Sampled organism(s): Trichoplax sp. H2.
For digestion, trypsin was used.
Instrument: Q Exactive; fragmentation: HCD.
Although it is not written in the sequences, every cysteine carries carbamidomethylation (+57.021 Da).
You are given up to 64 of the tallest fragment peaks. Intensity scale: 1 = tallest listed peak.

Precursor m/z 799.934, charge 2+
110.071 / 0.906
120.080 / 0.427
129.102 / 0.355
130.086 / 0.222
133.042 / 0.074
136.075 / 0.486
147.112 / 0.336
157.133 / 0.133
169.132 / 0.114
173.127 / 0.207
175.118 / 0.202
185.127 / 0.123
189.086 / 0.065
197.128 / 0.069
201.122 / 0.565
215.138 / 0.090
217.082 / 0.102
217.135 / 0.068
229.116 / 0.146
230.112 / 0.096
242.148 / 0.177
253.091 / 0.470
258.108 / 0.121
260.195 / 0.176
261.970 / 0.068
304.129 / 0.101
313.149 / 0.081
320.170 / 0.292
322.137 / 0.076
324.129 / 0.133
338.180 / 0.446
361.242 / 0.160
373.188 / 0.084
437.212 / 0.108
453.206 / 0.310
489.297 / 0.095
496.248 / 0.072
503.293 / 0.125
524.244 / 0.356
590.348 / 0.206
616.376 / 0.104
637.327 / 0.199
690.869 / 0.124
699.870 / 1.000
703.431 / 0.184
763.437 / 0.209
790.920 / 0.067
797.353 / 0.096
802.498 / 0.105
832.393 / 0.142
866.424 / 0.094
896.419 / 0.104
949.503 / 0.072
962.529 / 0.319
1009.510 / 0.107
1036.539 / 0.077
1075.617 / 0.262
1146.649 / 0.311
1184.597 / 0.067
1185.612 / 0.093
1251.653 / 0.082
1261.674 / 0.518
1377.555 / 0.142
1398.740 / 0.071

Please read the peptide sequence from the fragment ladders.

Taking the precursor at m/z 799.934 with its charge of 2+, we get a neutral mass of 1597.853 Da.

y-ion series, C-terminus onward, starting at 19.018 (water plus a proton):
y1 147.112: +128.094 = K
y2 260.195: +113.083 = L/I
y3 361.242: +101.047 = T
y4 489.297: +128.055 = Q
y5 590.348: +101.051 = T
y6 703.431: +113.083 = L/I
y7 802.498: +99.067 = V
y8 962.529: +160.031 = C(+57.02)
y9 1075.617: +113.088 = L/I
y10 1146.649: +71.032 = A
y11 1261.674: +115.025 = D
y12 1398.740: +137.066 = H
MH+ exceeds the last y ion by 200.12, corresponding to maybe L/I + S, or T + V; order not shown

b series, reading in from the N-terminus, initial value a proton (1.007):
b2 201.122: +200.115 = maybe L/I + S, or T + V; order not shown
b3 338.180: +137.058 = H
b4 453.206: +115.026 = D
b5 524.244: +71.038 = A
b6 637.327: +113.083 = L/I
b7 797.353: +160.026 = C(+57.02)
b8 896.419: +99.066 = V
b9 1009.510: +113.091 = L/I

These steps get as far as (200.115 Da)HDALCVLTQTLK, leaving the gaps open. Read L as L or I.

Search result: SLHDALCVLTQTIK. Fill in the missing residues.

SL accounts for the 200.115 gap (calc. 200.116).
Peptide mass: 1597.850 Da (calculated).

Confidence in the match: high, 99%
Peak assignments: 699.87 y12²⁺; 110.07 imm(H); 201.12 b2; 1261.67 y11; 253.09 internal HD; 338.18 b3; 524.24 b5; 129.10 y1-H2O; 147.11 y1; 962.53 y8; 1146.65 y10; 453.21 b4; 320.17 b3-H2O; 1075.62 y9; 130.09 y1-NH3; 173.13 a2; 590.35 y5; 637.33 b6; 703.43 y6; 260.20 y2; 361.24 y3; 157.13 internal AL-CO; 324.13 internal HDA; 690.87 y12-H2O²⁺; 185.13 internal AL; 437.21 internal LHDA; 1009.51 b9; 802.50 y7; 896.42 b8; 797.35 b7; 230.11 internal TQ; 489.30 y4; 215.14 internal LT; 373.19 internal LCV; 133.04 imm(C(cam)); 496.25 b9-H2O²⁺; 1398.74 y12; 197.13 internal LT-H2O; 790.92 p-H2O²⁺